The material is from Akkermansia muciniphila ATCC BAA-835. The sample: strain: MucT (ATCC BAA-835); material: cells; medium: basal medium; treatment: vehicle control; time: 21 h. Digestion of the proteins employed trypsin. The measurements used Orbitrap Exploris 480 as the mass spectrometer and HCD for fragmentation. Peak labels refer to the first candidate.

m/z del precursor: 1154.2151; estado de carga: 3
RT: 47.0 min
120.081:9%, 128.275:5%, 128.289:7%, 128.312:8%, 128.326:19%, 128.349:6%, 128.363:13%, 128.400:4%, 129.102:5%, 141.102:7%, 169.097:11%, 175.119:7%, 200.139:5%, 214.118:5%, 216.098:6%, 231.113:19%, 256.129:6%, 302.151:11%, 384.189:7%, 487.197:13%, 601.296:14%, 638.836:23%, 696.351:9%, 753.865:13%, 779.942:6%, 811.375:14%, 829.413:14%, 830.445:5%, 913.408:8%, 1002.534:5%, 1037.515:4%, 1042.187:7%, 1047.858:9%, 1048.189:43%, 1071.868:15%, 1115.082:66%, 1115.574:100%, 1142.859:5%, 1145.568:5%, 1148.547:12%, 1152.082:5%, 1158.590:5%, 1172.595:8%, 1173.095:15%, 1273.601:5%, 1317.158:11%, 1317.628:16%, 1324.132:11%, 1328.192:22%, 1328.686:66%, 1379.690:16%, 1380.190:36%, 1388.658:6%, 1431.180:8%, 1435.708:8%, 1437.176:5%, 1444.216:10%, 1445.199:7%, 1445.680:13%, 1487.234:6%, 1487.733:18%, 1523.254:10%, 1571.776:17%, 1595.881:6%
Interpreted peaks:
1037.52,y18++
214.12,b2
129.10,y1-H2O
1148.55,prec-NH3+++
120.08,immonium F
Best match: VNTGSLNETDDIQGVSHFLEHMVFNGSTHFK, possible, 60%
Measured neutral mass: 3459.623 Da